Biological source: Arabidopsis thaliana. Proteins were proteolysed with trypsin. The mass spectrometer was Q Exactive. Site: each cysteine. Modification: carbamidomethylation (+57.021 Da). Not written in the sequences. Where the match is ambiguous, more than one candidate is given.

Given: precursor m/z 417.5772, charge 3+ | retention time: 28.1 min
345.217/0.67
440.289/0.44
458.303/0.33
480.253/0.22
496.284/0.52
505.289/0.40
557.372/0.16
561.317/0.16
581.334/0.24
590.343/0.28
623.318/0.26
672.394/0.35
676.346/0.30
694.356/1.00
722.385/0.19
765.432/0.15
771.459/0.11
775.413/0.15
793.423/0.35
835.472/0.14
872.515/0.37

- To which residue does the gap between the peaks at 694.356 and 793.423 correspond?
  The interval measures 99.067 and matches valine (V), residue mass 99.068.

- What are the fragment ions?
  y3 +TPK = 345.217, y4 +L = 458.303, y5 +V = 557.372, y6 +D = 672.394, y7 +V = 771.459, y8 +T = 872.515, y9++ +H = 505.289, y11++ +GI = 590.343, b5 = 480.253, b7 +VD = 694.356, b8 +V = 793.423, y4-H2O = 440.289, y9-H2O++ = 496.284, y11-H2O++ = 581.334, b6-H2O = 561.317, b7-H2O = 676.346, b8-H2O = 775.413, a8 = 765.432

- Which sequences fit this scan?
  AGIHTVDVLTPK 0.99

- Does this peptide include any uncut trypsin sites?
  It has none.

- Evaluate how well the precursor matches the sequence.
  Taking 417.5750 as the calculated m/z, the error equals +5.4 ppm.